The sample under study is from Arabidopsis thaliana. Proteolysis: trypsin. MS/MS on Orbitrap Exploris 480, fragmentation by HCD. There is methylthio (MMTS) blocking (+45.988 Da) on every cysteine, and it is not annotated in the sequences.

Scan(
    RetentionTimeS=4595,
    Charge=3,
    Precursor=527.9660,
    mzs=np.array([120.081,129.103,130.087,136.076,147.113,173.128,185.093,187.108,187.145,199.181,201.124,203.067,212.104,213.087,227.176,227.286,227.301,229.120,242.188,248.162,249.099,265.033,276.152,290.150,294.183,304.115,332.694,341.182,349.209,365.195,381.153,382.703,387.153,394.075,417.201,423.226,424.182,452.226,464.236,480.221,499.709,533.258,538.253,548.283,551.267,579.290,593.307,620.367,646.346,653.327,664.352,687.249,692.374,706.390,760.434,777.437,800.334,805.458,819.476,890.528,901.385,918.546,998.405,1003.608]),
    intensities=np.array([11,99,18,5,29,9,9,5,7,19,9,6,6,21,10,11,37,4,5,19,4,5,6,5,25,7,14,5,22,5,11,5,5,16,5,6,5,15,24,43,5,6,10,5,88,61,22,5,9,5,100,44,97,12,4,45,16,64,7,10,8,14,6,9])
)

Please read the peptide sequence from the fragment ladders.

The 3+ precursor at m/z 527.9660 corresponds to a neutral mass of 1580.876 Da.

y ladder, read from the C-terminal end, beginning with water plus a proton (19.018):
y1 147.113: +128.095 = K
y2 248.162: +101.049 = T
y3 349.209: +101.047 = T
y4 464.236: +115.027 = D
y5 551.267: +87.031 = S
y6 664.352: +113.085 = L/I
y7 777.437: +113.085 = L/I
y8 890.528: +113.091 = L/I
y9 1003.608: +113.080 = L/I
Gap between the last y ion and the whole peptide (MH+): 578.28 = a gap of unknown composition

b ions read from the N-terminal end; the starting point is a proton (1.007):
b? 480.221: +479.214 = a gap of unknown composition
b? 579.290: +99.069 = V
b? 692.374: +113.084 = L/I
b? 805.458: +113.084 = L/I
b? 918.546: +113.088 = L/I

From these steps alone: [gap 479.214]VLLLLSDTTK. L = Leu or Ile.

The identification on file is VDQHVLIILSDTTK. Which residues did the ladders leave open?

479.214 Da is VDQH, whose residues add up to 479.213.
Peptide mass: 1580.877 Da (calculated).

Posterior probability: 99%
Fragment ions: 129.103 = y1-H2O, 130.087 = y1-NH3, 147.113 = y1, 173.128 = int LS-CO, 187.108 = a2, 199.181 = int LI-CO, 201.124 = int LS, 203.067 = int SD, 227.176 = int LI, 248.162 = y2, 290.150 = b5++, 304.115 = int SDT, 349.209 = y3, 365.195 = int QHV, 381.153 = int DQH, 417.201 = int LSDT, 452.226 = a4, 464.236 = y4, 480.221 = b4, 533.258 = y5-H2O, 551.267 = y5, 579.290 = b5, 620.367 = y11++, 646.346 = y6-H2O, 664.352 = y6, 692.374 = b6, 777.437 = y7, 805.458 = b7, 890.528 = y8, 918.546 = b8, 1003.608 = y9